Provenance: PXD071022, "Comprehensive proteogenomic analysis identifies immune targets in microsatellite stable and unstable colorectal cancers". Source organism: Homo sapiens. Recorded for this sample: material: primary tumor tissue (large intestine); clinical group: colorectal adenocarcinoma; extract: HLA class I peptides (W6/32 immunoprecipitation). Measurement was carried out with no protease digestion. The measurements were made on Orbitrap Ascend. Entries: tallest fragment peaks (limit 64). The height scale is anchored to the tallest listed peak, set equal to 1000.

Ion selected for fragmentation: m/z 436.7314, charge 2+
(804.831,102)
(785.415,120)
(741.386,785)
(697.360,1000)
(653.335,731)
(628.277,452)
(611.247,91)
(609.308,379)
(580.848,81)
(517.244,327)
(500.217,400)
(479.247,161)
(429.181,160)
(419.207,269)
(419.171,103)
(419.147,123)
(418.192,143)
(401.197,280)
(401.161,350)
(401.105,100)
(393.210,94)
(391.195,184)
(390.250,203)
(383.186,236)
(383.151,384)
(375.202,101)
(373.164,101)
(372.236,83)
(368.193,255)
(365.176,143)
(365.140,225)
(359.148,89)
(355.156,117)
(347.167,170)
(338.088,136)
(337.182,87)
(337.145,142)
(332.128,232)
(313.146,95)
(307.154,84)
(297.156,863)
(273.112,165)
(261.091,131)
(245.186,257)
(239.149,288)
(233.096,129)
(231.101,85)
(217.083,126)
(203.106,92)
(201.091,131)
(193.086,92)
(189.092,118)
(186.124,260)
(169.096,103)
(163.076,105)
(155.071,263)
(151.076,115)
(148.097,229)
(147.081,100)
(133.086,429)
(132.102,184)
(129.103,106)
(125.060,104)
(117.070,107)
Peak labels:
- 132.102: y1 +L
- 245.186: y2 +L
- 261.091: b2 +ME
- 332.128: b3 +A
- 429.181: b4 +P
- 500.217: b5 +A
- 628.277: b6 +Q
- 611.247: b6-NH3
- 233.096: a2
Likeliest peptide: MEAPAQLL
P(correct): 0.90
Also possible: none found
Mods: none
Calculated mass: 871.4473 Da
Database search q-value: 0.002
Order taken from the database: M1-E2